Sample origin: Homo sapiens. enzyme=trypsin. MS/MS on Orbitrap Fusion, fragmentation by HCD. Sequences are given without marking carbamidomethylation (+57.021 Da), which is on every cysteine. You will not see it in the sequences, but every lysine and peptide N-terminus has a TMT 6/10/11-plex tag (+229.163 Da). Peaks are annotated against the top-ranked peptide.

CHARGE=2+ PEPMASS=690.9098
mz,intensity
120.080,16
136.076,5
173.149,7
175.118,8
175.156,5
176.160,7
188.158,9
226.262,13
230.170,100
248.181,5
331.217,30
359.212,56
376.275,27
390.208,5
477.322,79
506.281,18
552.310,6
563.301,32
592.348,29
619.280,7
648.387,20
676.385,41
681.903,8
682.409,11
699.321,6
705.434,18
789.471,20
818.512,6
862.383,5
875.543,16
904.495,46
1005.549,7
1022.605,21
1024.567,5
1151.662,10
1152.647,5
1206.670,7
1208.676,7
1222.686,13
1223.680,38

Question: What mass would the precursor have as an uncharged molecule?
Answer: By the relation M = (m/z − 1.00728) × 2, M is 1379.805 Da.

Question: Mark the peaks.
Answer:
mz,ion
376.275,y1
477.322,y2
592.348,y3
705.434,y4
818.512,y5
875.543,y6
1022.605,y7
359.212,b1
506.281,b2
563.301,b3
676.385,b4
789.471,b5
904.495,b6
1005.549,b7
331.217,a1
648.387,a4
681.903,prec-H2O^2
120.080,imm. F
230.170,cleaved tag
682.409,prec-H2O^2+i

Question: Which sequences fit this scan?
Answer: EFGLIDTK (99%)

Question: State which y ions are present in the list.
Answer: y1, y2, y3, y4, y5, y6 and y7.

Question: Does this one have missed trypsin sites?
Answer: None were missed.

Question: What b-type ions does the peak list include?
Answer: b1, b2, b3, b4, b5, b6 and b7.

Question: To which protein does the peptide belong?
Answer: MOB kinase activator 3A (MOB3A, Q96BX8), residues 196 to 203.